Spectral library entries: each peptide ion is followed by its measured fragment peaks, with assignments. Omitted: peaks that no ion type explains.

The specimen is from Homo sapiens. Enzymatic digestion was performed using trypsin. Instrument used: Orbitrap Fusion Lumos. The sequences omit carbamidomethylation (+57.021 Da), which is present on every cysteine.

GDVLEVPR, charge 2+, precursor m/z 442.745
102.054 9 imm E
173.054 9 b2
175.118 44 y1
244.126 10 a3
255.144 26 y2-NH3
272.124 25 b3
272.172 26 y2
371.240 41 y3
482.273 13 y4-H2O
500.283 89 y4
613.366 100 y5
712.433 15 y6
Reliability: almost certain, 99%

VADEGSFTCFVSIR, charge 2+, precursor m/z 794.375
143.117 33 a2
171.113 33 b2
175.118 21 y1
187.071 14 AD internal
245.077 20 DE internal
286.140 36 b3
302.097 20 DEG internal
375.235 42 y3
474.302 15 y4
621.373 21 y5
764.383 12 y6-NH3
781.403 47 y6
882.449 78 y7
1012.485 17 y8-NH3
1029.517 68 y8
1098.552 11 y9-H2O
1116.549 50 y9
1173.574 100 y10
1284.609 9 y11-H2O
1302.605 21 y11
1417.645 30 y12
1488.688 12 y13
Reliability: almost certain, 99%

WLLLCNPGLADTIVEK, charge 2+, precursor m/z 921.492
147.113 14 y1
159.092 18 imm W
199.180 16 LL-CO internal
227.174 17 LL internal
258.146 11 y2-H2O
272.176 73 a2
300.170 100 b2
375.224 15 y3
413.255 51 b3
589.353 13 y5
704.379 16 y6
775.421 22 y7
1042.576 98 y10
1156.620 40 y11
1316.645 47 y12
1429.720 18 y13
1542.805 19 y14
Reliability: almost certain, 99%